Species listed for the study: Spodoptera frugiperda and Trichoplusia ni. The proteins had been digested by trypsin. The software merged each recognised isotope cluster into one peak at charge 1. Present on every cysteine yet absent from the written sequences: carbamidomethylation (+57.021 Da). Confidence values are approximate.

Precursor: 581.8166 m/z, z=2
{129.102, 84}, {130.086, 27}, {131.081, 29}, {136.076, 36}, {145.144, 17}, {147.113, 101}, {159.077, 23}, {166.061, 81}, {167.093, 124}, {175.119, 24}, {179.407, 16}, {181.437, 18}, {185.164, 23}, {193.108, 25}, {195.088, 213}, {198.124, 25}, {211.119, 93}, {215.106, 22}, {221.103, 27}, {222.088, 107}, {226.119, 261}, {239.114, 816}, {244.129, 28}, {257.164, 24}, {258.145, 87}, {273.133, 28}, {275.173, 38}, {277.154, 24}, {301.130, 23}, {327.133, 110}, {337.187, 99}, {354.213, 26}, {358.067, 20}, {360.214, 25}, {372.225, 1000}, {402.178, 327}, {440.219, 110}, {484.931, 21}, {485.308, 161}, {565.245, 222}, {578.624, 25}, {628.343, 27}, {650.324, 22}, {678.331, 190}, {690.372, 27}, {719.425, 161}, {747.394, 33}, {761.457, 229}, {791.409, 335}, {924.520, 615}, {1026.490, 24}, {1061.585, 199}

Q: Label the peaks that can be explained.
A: y1 = 147.11, y2 = 275.17, y3 = 372.23, y4 = 485.31, y6 = 761.46, y7 = 924.52, y8 = 1061.59, b2 = 239.11, b3 = 402.18, b4 = 565.25, b5 = 678.33, b6 = 791.41, y1-H2O = 129.10, y1-NH3 = 130.09, y2-NH3 = 258.15, y3-H2O = 354.21, b2-H2O = 221.10, a2 = 211.12, internal PQ-CO = 198.12, internal PQ = 226.12, internal HY-CO = 273.13, internal YI = 277.15, internal HY = 301.13, internal YY = 327.13, internal YYI = 440.22, imm Y = 136.08

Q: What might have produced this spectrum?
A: THYYILPQK - 99%

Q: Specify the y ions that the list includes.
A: y1, y2, y3, y4, y6, y7 and y8.

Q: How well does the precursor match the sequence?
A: Compared with the calculated m/z (581.8164), the error amounts to +0.3 ppm.